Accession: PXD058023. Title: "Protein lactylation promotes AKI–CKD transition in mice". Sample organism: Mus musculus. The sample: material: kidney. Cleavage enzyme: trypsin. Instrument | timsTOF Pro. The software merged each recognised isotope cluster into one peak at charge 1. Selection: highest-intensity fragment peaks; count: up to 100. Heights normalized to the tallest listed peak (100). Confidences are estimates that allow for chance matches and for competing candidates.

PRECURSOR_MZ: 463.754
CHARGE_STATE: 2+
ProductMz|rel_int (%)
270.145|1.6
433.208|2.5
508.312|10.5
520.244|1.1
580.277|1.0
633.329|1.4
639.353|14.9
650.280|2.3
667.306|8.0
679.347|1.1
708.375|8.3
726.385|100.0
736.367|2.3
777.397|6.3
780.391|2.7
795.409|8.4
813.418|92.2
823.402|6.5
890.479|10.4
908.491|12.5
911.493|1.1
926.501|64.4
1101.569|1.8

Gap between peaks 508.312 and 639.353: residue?
Difference 131.041, in line with methionine (M) (residue mass 131.040).

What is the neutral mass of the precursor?
It comes to 925.493 Da, via (m/z − 1.00728) × 2.

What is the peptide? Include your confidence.
LSSMK(+86.04)FK
Est. probability: 90%
Close rivals: none in contention

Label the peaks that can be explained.
mz,ion
726.39,y5
813.42,y6
926.50,parent
639.35,y4
508.31,y3
795.41,y6-H2O
708.38,y5-H2O
780.39,b6
433.21,internal SMK(+86.04)
270.15,b3-H2O
633.33,b5
520.24,internal SSMK(+86.04)
580.28,internal SMK(+86.04)F

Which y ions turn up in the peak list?
y3, y4, y5 and y6.